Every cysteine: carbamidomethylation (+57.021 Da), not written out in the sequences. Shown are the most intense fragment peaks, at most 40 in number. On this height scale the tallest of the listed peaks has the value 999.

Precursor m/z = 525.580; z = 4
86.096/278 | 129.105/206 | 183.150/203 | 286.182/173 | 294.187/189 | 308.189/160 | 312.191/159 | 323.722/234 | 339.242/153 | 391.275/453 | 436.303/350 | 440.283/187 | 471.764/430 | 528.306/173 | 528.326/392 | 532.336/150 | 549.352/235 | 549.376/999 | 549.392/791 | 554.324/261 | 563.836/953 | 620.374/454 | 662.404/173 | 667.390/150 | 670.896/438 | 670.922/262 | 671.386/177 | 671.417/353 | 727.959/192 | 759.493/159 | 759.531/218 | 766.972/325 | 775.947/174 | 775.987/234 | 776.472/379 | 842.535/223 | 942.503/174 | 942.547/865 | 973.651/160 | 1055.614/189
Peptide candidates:
* KLPPLPLTLALGAFLNHRK 99%
Elemental formula: C100H167N27O22 | Explained intensity: 48% | Bonds covered: 10 of 18 | Order taken from the database: K1-P3, P4-L5, G12-F14, N16-K19
Marked peaks: 86.096 imm L/I; 286.182 y2-NH3; 312.191 internal-PLT; 323.722 b6²⁺; 339.242 b3; 471.764 y8²⁺; 528.306 y9²⁺; 549.376 b5; 554.324 y4; 563.836 y10²⁺; 620.374 y11²⁺; 667.390 y5; 670.896 y12²⁺; 766.972 y14-H2O²⁺; 775.947 y14²⁺; 842.535 b8-H2O; 973.651 b9; 1055.614 y9

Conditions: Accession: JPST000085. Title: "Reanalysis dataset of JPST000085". Species: Homo sapiens. Sample conditions: strain: 585A1 induced pluripotent stem cell line; material: cells. Enzyme used for proteolysis: trypsin. Analysis was carried out on TripleTOF 5600.